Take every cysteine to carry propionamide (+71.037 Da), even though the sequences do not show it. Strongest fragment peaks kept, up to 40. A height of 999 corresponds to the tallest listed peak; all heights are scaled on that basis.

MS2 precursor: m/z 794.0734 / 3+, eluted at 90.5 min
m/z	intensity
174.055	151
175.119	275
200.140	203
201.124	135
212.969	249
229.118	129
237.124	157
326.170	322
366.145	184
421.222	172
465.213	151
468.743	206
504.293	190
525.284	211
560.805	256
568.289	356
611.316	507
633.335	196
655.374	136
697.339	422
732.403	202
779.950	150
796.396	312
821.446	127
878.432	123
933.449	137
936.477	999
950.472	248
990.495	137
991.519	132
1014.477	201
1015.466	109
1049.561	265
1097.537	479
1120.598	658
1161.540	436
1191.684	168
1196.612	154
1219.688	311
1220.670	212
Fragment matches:
175.119,y1+
421.222,y3+
568.289,y4+
697.339,y5+
796.396,y6+
1014.477,y7+
1161.540,y8+
611.316,b5+
821.446,b7+
936.477,b8+
468.743,b8++
1049.561,b9+
525.284,b9++
1120.598,b10+
560.805,b10++
504.293,y4-CH4SO+
633.335,y5-CH4SO+
732.403,y6-CH4SO+
950.472,y7-CH4SO+
1097.537,y8-CH4SO+
1196.612,y9-CH4SO+
201.124,internal-LD-CO
229.118,internal-LD
326.170,internal-PLD
366.145,internal-FW[Dioxidation]
465.213,internal-VFW[Dioxidation]
Rank 1: DRPIEPLDLAVFW[Dioxidation]VEFVM[Oxidation]R [90%]
Modifications: dioxidation on W13 and oxidation on M18; Formula: C110H166N26O31S; Calculated monoisotopic mass: 2379.1933 Da; Error: +2.1 ppm; Bonds covered: 12 of 18; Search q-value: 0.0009; Neutral mass: 2379.198 Da

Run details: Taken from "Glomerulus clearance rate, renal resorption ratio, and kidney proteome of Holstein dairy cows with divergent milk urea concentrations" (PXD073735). Taxon: Bos taurus. Proteins were digested with trypsin. Spectra were acquired on Q Exactive HF.